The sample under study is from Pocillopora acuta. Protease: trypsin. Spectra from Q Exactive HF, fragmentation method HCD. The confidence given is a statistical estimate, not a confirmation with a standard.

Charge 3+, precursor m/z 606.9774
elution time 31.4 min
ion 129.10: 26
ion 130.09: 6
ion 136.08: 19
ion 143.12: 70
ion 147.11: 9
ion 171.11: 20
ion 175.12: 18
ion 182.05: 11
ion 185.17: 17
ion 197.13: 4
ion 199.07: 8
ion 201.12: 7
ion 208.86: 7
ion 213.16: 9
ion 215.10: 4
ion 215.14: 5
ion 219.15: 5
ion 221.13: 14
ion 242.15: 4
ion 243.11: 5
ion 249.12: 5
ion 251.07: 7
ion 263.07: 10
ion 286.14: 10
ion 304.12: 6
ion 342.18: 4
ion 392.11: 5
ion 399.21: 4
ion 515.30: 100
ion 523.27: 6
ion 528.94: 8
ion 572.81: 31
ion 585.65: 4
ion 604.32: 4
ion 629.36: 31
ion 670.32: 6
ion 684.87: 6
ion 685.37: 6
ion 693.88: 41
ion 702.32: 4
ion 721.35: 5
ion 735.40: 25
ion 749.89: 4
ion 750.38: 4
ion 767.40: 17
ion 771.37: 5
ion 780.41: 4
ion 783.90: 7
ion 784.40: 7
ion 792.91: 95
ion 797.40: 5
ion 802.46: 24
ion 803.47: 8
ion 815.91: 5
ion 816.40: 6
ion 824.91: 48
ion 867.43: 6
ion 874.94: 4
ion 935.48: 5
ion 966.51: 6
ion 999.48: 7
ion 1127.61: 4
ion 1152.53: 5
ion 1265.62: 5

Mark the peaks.
* 175.12 = y1+ +R
* 802.46 = y7+
* 515.30 = y9++ +AR
* 572.81 = y10++ +D
* 629.36 = y11++ +L
* 693.88 = y12++ +E
* 767.40 = y13++ +M(ox)
* 824.91 = y14++ +D
* 171.11 = b2+ +AV
* 286.14 = b3+ +D
* 684.87 = y12-H2O++
* 685.37 = y12-NH3++
* 735.40 = y13-CH4SO++
* 792.91 = y14-CH4SO++
* 815.91 = y14-H2O++
* 816.40 = y14-NH3++
* 143.12 = a2+
* 585.65 = prec-CH4SO+++
* 215.10 = internal VD
* 263.07 = internal DM(ox)
* 392.11 = internal DM(ox)E

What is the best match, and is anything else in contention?
AVDM(ox)ELDARPFLGNVR
Match confidence: 99%

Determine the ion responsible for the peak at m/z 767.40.
At m/z 767.40 the ion is y13++, which denotes the last 13 residues (MELDARPFLGNVR), charge 2+.

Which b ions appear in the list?
b2 and b3.

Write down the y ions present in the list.
y1, y7, y9, y10, y11, y12, y13 and y14.